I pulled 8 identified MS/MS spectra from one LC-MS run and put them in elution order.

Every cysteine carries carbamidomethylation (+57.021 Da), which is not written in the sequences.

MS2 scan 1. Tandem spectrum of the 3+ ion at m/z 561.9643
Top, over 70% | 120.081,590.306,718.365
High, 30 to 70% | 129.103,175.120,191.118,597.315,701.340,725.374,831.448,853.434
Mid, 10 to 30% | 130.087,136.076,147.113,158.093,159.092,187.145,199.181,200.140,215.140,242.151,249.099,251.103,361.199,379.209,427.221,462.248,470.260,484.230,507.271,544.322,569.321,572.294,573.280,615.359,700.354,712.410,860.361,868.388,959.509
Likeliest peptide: AFQHLQQLQQTWR
Match probability: 99%
Theoretical neutral mass: 1682.8641 Da; Neutral mass: 1682.871 Da
Fragment matches:
y(1)+ 175.12
y(2)+ 361.20
y(3)+ 462.25
y(4)+ 590.31
y(5)+ 718.37
y(6)+ 831.45
y(7)+ 959.51
b(4)+ 484.23
b(5)+ 597.32
b(6)+ 725.37
b(7)+ 853.43
b(7)++ 427.22
y(1)-NH3+ 158.09
y(4)-H2O+ 572.29
y(4)-NH3+ 573.28
y(5)-H2O+ 700.35
y(5)-NH3+ 701.34
a(2)+ 191.12
a(5)+ 569.32
int LQ 242.15
int QHL 379.21
int QHLQ 507.27
immonium F 120.08
immonium W 159.09

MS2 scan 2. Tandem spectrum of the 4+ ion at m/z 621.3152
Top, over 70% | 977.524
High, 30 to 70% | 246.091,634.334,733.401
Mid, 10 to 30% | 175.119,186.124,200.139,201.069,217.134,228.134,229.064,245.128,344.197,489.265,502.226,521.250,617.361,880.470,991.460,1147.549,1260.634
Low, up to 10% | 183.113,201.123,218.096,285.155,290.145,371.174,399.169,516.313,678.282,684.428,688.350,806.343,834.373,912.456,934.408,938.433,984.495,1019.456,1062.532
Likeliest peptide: MNLGVGAYRDDQGKPFVLSCVR
Match probability: 90%
Theoretical neutral mass: 2481.2257 Da; Neutral mass: 2481.232 Da
Fragment matches:
y(1)+ 175.12
y(4)+ 521.25
y(5)+ 634.33
y(6)+ 733.40
y(7)+ 880.47
y(8)+ 977.52
y(8)++ 489.27
y(17)++ 984.50
y(19)++ 1062.53
b(2)+ 246.09
b(2)-NH3+ 229.06
b(4)-NH3+ 399.17
a(2)+ 218.10
int LS-H2O 183.11
int GK 186.12
int NL-CO 200.14
int LS 201.12
int PF-CO 217.13
int NL 228.13
int PF 245.13
int NLG 285.16
int PFV 344.20

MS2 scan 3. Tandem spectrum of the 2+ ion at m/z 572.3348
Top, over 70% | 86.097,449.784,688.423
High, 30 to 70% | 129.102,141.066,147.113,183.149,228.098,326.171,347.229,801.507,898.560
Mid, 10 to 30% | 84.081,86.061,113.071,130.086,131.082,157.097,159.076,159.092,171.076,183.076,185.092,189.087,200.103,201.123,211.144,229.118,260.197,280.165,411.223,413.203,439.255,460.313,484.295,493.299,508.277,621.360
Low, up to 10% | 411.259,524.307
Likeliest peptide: GTSPLDILSIK
Match probability: 99%
Theoretical neutral mass: 1142.6547 Da; Neutral mass: 1142.655 Da
Fragment matches:
y(1)+ 147.11
y(2)+ 260.20
y(3)+ 347.23
y(4)+ 460.31
y(6)+ 688.42
y(7)+ 801.51
y(8)+ 898.56
y(8)++ 449.78
y(9)++ 493.30
b(2)+ 159.08
y(1)-H2O+ 129.10
y(1)-NH3+ 130.09
y(9)-H2O++ 484.30
b(2)-H2O+ 141.07
b(3)-H2O+ 228.10
a(2)+ 131.08
int SP-CO 157.10
int TS-H2O 171.08
int PL-CO 183.15
int SP 185.09
int TS 189.09
int LS 201.12
int PL 211.14
int LD 229.12
int PLD 326.17
int SPLD 413.20
int PLDI 439.26
immonium K-NH3 84.08
immonium L/I 86.10

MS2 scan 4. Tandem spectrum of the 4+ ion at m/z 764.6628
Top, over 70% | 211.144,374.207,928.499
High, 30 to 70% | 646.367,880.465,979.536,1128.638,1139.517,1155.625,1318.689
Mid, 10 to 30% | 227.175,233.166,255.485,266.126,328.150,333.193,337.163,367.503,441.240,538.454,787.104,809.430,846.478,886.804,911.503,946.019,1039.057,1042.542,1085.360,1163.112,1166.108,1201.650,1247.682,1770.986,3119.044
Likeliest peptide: GHAAPVLYAVWAETGYLKENELLNLRK
Match probability: 90%
Theoretical neutral mass: 3054.6291 Da; Neutral mass: 3054.622 Da
Fragment matches:
y(9)+ 1128.64
y(16)++ 946.02
y(17)++ 1039.06
b(3)+ 266.13
b(4)+ 337.16
b(7)+ 646.37
b(8)+ 809.43
b(9)+ 880.47
b(10)+ 979.54

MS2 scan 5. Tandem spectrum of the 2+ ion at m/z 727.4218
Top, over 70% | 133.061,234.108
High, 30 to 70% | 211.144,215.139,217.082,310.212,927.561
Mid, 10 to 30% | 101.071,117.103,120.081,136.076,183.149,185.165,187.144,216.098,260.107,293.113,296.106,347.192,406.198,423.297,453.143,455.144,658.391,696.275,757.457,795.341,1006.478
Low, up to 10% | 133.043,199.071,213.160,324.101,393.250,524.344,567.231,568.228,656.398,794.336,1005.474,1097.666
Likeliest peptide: LDQGIGLVLQELR
Match probability: 90%
Theoretical neutral mass: 1452.8300 Da; Neutral mass: 1452.829 Da
Fragment matches:
y(5)+ 658.39
y(6)+ 757.46
y(8)+ 927.56
y(10)+ 1097.67
immonium Q 101.07

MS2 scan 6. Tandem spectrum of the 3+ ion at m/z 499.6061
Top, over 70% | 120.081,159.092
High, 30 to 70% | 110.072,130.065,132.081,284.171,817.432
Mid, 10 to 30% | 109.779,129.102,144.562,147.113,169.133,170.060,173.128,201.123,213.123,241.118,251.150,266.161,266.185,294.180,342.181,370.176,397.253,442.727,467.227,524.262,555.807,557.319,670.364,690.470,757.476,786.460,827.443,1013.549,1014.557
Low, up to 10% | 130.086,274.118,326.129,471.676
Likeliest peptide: WSIPPVFSWLHK
Match probability: 99%
Theoretical neutral mass: 1495.7976 Da; Neutral mass: 1495.796 Da
Fragment matches:
y(1)+ 147.11
y(2)+ 284.17
y(3)+ 397.25
y(5)+ 670.36
y(6)+ 817.43
y(8)+ 1013.55
y(9)++ 555.81
b(2)+ 274.12
b(7)+ 827.44
y(1)-H2O+ 129.10
y(1)-NH3+ 130.09
y(2)-H2O+ 266.16
int SI-CO 173.13
int SI 201.12
int LH 251.15
int PPV 294.18
int SWLH 524.26
immonium H 110.07
immonium F 120.08
immonium W 159.09
y(8)+ 13C 1014.56

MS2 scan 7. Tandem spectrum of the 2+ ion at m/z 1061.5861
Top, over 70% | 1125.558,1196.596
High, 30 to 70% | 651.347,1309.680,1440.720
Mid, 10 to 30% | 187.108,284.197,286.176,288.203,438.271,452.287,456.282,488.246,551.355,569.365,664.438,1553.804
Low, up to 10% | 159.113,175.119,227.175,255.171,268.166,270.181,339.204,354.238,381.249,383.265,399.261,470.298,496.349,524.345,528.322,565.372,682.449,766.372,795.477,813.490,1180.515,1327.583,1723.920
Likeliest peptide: SVVLGLLMLAPVYDAYELR
Match probability: 99%
Theoretical neutral mass: 2121.1544 Da; Neutral mass: 2121.158 Da
Fragment matches:
y(1)+ 175.12
y(2)+ 288.20
y(5)+ 651.35
y(6)+ 766.37
y(9)+ 1125.56
y(10)+ 1196.60
y(11)+ 1309.68
y(12)+ 1440.72
y(13)+ 1553.80
y(15)+ 1723.92
b(2)+ 187.11
b(3)+ 286.18
b(4)+ 399.26
b(5)+ 456.28
b(6)+ 569.37
b(7)+ 682.45
b(8)+ 813.49
b(3)-H2O+ 268.17
b(4)-H2O+ 381.25
b(5)-H2O+ 438.27
b(6)-H2O+ 551.36
b(7)-H2O+ 664.44
b(8)-H2O+ 795.48
a(2)+ 159.11
int LL 227.18
int VLG 270.18
int LGL 284.20
int VLGL 383.27

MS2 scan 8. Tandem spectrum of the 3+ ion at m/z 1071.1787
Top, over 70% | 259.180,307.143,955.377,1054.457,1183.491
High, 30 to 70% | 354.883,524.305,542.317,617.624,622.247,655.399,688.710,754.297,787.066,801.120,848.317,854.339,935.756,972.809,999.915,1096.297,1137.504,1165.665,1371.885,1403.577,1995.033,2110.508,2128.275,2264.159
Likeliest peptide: VIVTEIDPINALQAAMEGYEVTTMDEACK
Match probability: 90%
Theoretical neutral mass: 3210.5135 Da; Neutral mass: 3210.514 Da
Fragment matches:
y(2)+ 307.14
y(5)+ 622.25
y(7)+ 854.34
y(8)+ 955.38
y(9)+ 1054.46
y(10)+ 1183.49
y(12)+ 1403.58
b(5)+ 542.32
b(6)+ 655.40
b(5)-H2O+ 524.31

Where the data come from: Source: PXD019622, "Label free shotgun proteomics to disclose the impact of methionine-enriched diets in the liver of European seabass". Species of origin: Dicentrarchus labrax. Proteolysis was carried out with trypsin. The experiment used Q Exactive as its mass spectrometer.